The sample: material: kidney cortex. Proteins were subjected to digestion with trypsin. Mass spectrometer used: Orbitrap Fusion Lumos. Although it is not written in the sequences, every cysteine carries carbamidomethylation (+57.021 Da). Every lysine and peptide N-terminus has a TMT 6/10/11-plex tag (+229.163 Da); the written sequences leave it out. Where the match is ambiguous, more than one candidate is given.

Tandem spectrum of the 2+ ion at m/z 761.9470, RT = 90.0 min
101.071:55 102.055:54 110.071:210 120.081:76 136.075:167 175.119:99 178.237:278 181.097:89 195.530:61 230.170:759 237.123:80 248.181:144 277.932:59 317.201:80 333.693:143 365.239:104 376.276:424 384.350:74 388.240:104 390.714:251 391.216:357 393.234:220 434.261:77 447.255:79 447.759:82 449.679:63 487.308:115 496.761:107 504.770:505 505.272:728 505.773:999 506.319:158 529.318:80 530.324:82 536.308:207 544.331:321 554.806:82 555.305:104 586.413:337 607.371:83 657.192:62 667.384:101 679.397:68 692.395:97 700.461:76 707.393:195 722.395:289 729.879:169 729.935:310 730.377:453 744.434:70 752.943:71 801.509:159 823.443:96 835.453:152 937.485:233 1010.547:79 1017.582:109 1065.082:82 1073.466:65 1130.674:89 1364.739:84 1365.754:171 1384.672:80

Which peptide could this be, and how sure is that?
* YITDTNPLK | confident

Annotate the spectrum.
- 230.17: intact tag
- 376.28: y1
- 586.41: y3
- 722.40: b4
- 937.49: b6
- 393.23: b1
- 136.08: immonium Y
- 801.51: y5
- 506.32: b2
- 1017.58: y7
- 365.24: a1
- 823.44: b5
- 1130.67: y8
- 607.37: b3
- 700.46: y4
- 752.94: prec-H2O++

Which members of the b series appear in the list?
b1, b2, b3, b4, b5 and b6.